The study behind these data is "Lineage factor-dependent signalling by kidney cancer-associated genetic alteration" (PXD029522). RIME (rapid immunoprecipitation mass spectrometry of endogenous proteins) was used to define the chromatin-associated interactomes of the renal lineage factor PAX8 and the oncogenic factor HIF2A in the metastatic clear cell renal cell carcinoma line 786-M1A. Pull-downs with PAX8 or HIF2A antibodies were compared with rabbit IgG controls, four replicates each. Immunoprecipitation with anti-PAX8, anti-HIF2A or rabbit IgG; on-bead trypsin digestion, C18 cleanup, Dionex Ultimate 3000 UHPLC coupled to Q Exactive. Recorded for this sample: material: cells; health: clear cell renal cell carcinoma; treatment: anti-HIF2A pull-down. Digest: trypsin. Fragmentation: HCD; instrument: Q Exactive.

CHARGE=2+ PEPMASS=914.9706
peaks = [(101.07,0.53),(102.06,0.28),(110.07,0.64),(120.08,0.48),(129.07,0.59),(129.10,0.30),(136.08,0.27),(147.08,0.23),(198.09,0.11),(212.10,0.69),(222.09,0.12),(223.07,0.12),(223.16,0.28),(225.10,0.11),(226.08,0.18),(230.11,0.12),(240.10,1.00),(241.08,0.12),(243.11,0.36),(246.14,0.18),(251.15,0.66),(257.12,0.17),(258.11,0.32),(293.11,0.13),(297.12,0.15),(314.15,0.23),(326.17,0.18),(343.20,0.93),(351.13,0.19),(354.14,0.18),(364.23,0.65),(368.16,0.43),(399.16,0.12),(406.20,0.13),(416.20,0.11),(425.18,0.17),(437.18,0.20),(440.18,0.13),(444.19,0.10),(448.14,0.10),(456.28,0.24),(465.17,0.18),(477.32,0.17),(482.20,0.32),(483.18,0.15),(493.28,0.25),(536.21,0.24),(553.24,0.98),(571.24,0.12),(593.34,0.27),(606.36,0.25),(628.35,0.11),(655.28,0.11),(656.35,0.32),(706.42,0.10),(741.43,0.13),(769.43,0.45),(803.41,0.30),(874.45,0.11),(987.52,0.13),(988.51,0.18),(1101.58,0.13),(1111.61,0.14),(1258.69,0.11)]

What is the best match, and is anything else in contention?
EQQNAFYEILHLPNL, 99%

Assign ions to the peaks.
101.07 immonium Q; 102.06 a1+; 110.07 immonium H; 120.08 immonium F; 136.08 immonium Y; 212.10 int PN; 223.16 int LH-CO; 230.11 a2+; 240.10 b2-H2O+; 241.08 b2-NH3+; 243.11 int QN; 246.14 y2+; 251.15 int LH; 257.12 int QQ; 258.11 b2+; 293.11 int YE; 314.15 int QNA; 326.17 y3-NH3+; 343.20 y3+; 364.23 int ILH; 368.16 b3-H2O+; 406.20 int YEI; 440.18 int FYE; 456.28 y4+; 477.32 int ILHL; 482.20 b4-H2O+; 483.18 b4-NH3+; 493.28 int EILH; 553.24 b5-H2O+; 571.24 b5+; 593.34 y5+; 656.35 y11-H2O++; 706.42 y6+; 1111.61 y9+; 1258.69 y10+

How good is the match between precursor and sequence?
The deviation from the calculated m/z of 914.9651 is +6.1 ppm.

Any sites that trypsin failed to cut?
None present.

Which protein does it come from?
Immunoglobulin G-binding protein A (spa, P38507, Staphylococcus aureus), residues 219 to 233.

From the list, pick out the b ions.
b2 and b5.